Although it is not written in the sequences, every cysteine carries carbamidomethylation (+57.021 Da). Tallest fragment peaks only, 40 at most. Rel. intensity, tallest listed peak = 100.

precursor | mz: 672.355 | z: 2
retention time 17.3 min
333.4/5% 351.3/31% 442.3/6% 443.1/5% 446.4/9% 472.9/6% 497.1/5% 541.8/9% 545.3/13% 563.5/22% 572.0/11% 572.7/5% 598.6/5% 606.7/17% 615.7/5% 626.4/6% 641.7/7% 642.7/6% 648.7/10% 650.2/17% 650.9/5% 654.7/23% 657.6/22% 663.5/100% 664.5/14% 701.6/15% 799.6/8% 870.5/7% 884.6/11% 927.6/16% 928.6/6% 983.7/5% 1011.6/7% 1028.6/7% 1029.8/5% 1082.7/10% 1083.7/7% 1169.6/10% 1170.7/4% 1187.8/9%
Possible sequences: {"GGSPTGADRVLASR": 0.99}
Modifications: none
Formula: C54H94N20O20
Theoretical neutral mass: 1342.6953 Da
Source protein: ATP-dependent 6-phosphofructokinase (pfkA, P65694)
Residues: 255-268
Observed mass: 1342.695 Da
Peak assignments:
| m/z | ion |
|---|---|
| 333.4 | y3+ |
| 446.4 | y4+ |
| 472.9 | y9++ |
| 541.8 | b12++ |
| 545.3 | y5+ |
| 572.0 | y11++ |
| 663.5 | precursor-H2O++ |
| 701.6 | y6+ |
| 799.6 | y7-NH3+ or b9+ |
| 927.6 | y9-NH3+ |
| 928.6 | y9-NH3+ isotope |
| 983.7 | a11+ |
| 1011.6 | b11+ |
| 1028.6 | y10-NH3+ |
| 1029.8 | y10-NH3+ isotope |
| 1082.7 | b12+ |
| 1083.7 | b12+ isotope |
| 1169.6 | b13+ |
| 1170.7 | b13+ isotope |

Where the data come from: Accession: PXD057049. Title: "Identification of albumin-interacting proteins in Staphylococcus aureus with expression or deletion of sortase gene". The analysed material came from Staphylococcus aureus. Experimental condition: genotype: srtA deletion; treatment: albumin bait; extract: albumin pull-down. Digestion enzyme: trypsin. Instrument: LTQ Orbitrap Elite (fragmentation by CID). Fragment m/z values are accurate only to about 0.5.